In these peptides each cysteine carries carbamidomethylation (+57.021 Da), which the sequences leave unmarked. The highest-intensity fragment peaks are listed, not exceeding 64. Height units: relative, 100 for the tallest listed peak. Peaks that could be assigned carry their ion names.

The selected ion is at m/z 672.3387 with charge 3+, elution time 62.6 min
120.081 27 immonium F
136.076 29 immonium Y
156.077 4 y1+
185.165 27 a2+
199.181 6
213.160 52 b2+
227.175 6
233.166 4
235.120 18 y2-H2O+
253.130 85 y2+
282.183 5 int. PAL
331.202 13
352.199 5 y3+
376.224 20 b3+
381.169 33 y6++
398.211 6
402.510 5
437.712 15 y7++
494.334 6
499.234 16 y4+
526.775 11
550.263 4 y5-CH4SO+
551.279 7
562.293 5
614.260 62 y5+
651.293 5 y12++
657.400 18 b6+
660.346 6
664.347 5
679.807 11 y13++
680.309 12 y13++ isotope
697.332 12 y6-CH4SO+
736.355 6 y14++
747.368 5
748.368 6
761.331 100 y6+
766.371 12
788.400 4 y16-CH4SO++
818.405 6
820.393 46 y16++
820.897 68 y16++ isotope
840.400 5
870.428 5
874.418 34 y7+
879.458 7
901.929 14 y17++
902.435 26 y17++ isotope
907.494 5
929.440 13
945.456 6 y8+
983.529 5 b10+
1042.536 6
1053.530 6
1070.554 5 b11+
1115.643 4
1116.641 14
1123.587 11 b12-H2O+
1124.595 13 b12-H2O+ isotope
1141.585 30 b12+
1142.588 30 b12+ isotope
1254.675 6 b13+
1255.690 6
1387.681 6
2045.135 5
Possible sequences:
  VLYPALGPDGSALFDM[Oxidation]VPH [secure, 99%]
Mods: oxidation on M16 | Molecular formula: C93H139N21O27S | Source protein: Protocadherin gamma-B4 (PCDHGB4, Q9UN71) | Location: 560-578 | Precursor neutral mass: 2013.994 Da

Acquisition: The biological material was derived from Homo sapiens. The spectra were recorded with HCD fragmentation.